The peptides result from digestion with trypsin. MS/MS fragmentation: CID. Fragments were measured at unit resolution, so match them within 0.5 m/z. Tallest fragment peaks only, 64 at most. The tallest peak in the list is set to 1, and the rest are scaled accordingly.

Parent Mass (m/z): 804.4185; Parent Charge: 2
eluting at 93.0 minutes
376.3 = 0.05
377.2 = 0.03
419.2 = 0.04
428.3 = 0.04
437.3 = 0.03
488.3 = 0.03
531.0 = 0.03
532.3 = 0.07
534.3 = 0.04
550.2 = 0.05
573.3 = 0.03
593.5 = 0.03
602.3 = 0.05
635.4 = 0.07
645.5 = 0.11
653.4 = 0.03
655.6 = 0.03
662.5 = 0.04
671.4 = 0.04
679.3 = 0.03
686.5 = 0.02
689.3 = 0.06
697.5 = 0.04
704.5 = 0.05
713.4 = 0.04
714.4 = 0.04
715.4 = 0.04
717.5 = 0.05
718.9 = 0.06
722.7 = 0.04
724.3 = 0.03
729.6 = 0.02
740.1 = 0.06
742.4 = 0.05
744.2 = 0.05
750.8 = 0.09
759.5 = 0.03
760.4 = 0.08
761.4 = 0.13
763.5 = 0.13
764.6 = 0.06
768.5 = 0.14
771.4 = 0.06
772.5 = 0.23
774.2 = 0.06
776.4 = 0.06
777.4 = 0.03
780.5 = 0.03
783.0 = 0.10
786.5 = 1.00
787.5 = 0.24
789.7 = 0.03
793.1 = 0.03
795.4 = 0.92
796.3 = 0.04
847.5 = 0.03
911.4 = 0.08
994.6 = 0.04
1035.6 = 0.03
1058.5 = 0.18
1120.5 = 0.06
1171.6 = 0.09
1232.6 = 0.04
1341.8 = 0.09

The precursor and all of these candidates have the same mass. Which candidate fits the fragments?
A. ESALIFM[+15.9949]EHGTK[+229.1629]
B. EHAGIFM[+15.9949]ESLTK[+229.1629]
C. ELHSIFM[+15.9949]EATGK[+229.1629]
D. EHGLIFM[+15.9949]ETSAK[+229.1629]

D; EHGLIFM[+15.9949]ETSAK[+229.1629]. Looking at matched b and y ions, we get 5 for A, 7 for B, 5 for C and 14 for D.

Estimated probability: 0.99
Explained peaks:
m/z 376.3: y1
m/z 419.2: b4-H2O
m/z 437.3: b4
m/z 532.3: b5-H2O
m/z 534.3: y3
m/z 550.2: b5
m/z 635.4: y4
m/z 671.4: y10^2
m/z 679.3: b6-H2O
m/z 697.5: b6
m/z 795.4: precursor-H2O^2
m/z 911.4: y6
m/z 1058.5: y7
m/z 1171.6: y8
m/z 1232.6: b11
m/z 1341.8: y10